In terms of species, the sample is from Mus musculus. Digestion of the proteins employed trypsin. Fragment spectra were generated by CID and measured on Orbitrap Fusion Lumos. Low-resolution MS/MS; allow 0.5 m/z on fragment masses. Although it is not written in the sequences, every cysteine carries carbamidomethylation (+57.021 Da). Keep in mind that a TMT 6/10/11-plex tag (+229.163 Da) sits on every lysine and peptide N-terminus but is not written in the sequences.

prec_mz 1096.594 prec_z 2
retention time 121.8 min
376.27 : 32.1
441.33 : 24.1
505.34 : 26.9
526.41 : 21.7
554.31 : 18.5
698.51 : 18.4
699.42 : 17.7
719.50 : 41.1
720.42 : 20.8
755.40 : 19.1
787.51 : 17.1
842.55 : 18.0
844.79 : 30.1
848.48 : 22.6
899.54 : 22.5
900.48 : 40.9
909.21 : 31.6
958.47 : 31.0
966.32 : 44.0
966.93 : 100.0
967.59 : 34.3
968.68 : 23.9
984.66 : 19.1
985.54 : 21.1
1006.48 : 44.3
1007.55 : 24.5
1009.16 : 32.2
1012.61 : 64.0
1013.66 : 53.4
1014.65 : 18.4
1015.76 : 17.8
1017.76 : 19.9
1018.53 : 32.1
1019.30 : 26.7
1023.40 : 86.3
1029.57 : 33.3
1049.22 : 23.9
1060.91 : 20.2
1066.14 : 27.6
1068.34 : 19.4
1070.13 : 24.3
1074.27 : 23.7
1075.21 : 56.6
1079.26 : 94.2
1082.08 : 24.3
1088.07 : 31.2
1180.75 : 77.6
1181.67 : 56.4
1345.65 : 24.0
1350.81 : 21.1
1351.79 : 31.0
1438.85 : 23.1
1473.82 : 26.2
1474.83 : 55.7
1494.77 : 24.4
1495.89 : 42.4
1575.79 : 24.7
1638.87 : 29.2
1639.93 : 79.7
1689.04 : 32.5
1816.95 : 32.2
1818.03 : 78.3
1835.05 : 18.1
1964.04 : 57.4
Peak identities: {"376.27": "y1", "441.33": "b3", "505.34": "y2", "526.41": "a4", "554.31": "b4", "698.51": "b6", "719.50": "y4", "720.42": "y4 13C", "755.40": "b7", "842.55": "b8", "848.48": "y5", "899.54": "b9", "1006.48": "y7", "1007.55": "y7 13C", "1012.61": "b10", "1088.07": "precursor-H2O^2", "1180.75": "y9", "1181.67": "y9 13C", "1350.81": "y11", "1473.82": "b15", "1494.77": "y13", "1638.87": "y15", "1816.95": "b18"}
Candidate: PGGLGSGSGISSGTETLEK (confidence 99%)
Molecular formula: C87[13C]8H160N22[15N]2O34; Backbone bonds with an ion: 12 of 18; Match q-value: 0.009; Taxon: Mus musculus; Observed mass: 2191.173 Da; Stretches of unproven order: P1-G3, G5-S6, G13-T14, T16-L17